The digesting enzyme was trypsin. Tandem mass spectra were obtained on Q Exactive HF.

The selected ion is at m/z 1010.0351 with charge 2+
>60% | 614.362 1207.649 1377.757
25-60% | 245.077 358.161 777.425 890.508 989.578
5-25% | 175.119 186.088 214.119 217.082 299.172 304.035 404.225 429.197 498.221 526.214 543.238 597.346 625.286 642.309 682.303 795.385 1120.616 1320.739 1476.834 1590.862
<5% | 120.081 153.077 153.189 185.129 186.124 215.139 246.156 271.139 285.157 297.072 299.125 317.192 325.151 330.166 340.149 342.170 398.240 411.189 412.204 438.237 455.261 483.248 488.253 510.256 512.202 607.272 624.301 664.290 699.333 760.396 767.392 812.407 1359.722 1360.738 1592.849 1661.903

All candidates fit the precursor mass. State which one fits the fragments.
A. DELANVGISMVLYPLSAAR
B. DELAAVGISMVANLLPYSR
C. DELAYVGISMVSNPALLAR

Selected: A, DELANVGISMVLYPLSAAR.

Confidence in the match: 99%
Labelled peaks:
175.12 → y1
185.13 → LA internal
186.09 → AN internal
186.12 → NV-CO internal
214.12 → NV internal
217.08 → a2
245.08 → b2
246.16 → y2
271.14 → NVG internal
285.16 → ANV internal
299.17 → LAN internal
317.19 → y3
330.17 → a3
340.15 → b3-H2O
358.16 → b3
398.24 → LANV internal
404.23 → y4
411.19 → b4-H2O
429.20 → b4
526.21 → b5-NH3
543.24 → b5
614.36 → y6
624.30 → b6-H2O
625.29 → b6-NH3
642.31 → b6
682.30 → b7-NH3
699.33 → b7
760.40 → y7-NH3
777.43 → y7
795.39 → b8-NH3
812.41 → b8
890.51 → y8
989.58 → y9
1120.62 → y10
1207.65 → y11
1320.74 → y12
1360.74 → y13-NH3
1377.76 → y13
1476.83 → y14
1590.86 → y15
1661.90 → y16